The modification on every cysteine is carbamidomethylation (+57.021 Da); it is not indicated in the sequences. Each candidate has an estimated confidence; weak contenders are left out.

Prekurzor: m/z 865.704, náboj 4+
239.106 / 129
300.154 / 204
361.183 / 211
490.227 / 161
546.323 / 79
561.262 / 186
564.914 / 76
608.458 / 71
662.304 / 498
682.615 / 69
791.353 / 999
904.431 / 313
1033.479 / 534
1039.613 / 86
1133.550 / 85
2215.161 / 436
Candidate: VAEIKGPLMVIDGITKASFDELVEIETAEGER (0.90)
Modified residues: none
Share of listed intensity explained: 86%
Protein: A-type ATP synthase subunit B (atpB, A0A060HSU8)
Position in protein: 13-44
Taxon: Nitrososphaera viennensis
Neutral mass: 3458.787 Da
Labelled peaks: {"361.18": "y3", "490.23": "y4", "561.26": "y5", "662.30": "y6", "791.35": "y7", "904.43": "y8", "1033.48": "y9", "300.15": "b3", "2215.16": "b21"}

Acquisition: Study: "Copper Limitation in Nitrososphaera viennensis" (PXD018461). Organism of origin: Nitrososphaera viennensis EN76. Experimental condition: strain: EN76; material: cells; treatment: copper limitation (TETA chelator); time: 13 days; extract: TRIzol protein extract. Proteins were digested with trypsin. The instrument in this experiment was Q Exactive Plus. Charge deconvolution was applied to those fragments whose charge was readable.